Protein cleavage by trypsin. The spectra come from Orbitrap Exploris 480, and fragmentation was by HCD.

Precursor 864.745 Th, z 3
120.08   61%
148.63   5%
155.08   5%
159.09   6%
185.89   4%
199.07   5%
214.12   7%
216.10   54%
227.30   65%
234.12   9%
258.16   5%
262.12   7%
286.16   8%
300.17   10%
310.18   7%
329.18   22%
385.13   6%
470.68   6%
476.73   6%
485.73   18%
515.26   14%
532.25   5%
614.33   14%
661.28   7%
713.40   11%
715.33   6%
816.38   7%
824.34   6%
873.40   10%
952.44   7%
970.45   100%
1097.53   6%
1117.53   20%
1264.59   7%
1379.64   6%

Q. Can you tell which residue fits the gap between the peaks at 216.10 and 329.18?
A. Observed 113.08, residue mass 113.08, matched to leucine or isoleucine (L/I).

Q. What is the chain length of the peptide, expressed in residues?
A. 22 residues in total.

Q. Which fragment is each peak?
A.
310.18 → y2 +YK
715.33 → y5 +FEE
816.38 → y6 +T
873.40 → y7 +G
970.45 → y8 +P
485.73 → y8^2
1117.53 → y9 +F
1264.59 → y10 +F
216.10 → b2 +SQ
329.18 → b3 +I
515.26 → b4 +W
614.33 → b5 +V
713.40 → b6 +V
952.44 → y8-H2O
476.73 → y8-H2O^2
199.07 → b2-NH3
1097.53 → b10-H2O
155.08 → internal-PG
214.12 → internal-VN
234.12 → internal-NF-CO
258.16 → internal-WV-CO
262.12 → internal-NF
286.16 → internal-WV
300.17 → internal-IW
532.25 → internal-PGTFE
661.28 → internal-PGTFEE
120.08 → imm(F)
159.09 → imm(W)

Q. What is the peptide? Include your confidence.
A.
1. SQIWVVEDGTVNFFPGTFEEYK | 99%